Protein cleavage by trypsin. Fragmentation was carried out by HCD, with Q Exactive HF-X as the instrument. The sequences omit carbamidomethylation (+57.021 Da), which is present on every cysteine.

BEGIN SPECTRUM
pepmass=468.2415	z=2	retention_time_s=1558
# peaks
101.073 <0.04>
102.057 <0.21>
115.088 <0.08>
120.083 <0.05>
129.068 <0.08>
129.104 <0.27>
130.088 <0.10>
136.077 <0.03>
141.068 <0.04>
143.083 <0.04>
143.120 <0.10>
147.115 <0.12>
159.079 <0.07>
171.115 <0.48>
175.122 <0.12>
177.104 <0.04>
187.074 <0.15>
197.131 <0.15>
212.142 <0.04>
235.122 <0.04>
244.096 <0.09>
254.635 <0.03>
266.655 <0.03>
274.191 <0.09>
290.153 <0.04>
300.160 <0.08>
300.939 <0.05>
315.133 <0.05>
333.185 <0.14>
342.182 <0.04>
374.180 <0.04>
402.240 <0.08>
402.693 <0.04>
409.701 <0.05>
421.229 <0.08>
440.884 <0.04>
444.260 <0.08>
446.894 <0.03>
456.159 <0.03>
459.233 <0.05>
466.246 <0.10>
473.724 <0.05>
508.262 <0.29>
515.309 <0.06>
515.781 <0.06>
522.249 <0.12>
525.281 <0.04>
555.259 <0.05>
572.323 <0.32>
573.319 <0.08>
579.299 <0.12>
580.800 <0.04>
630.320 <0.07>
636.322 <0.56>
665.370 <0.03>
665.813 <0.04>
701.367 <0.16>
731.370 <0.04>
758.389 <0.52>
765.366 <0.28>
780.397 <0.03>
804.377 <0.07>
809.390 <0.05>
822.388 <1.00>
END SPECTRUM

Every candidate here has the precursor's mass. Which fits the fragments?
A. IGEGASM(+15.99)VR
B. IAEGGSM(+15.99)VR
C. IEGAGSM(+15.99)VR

A, peptide IGEGASM(+15.99)VR. The b and y ions that match come to 12 for A, 6 for B and 8 for C.

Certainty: confident
What each peak is: 822.388 y8; 636.322 y6; 758.389 y8-CH4SO; 171.115 b2; 572.323 y6-CH4SO; 508.262 y4; 765.366 y7; 102.057 imm E; 701.367 y7-CH4SO; 187.074 int GE; 579.299 y5; 175.122 y1; 143.120 a2; 274.191 y2; 244.096 int GEG; 444.260 y4-CH4SO; 300.160 b3; 129.068 int GA; 421.229 y3; 804.377 y8-H2O; 159.079 int AS; 315.133 int GEGA; 459.233 precursor-H2O^2; 101.073 int GA-CO; 141.068 int AS-H2O; 290.153 y5^2; 402.693 y8-H2O^2; 374.180 y7-H2O^2; 254.635 y4^2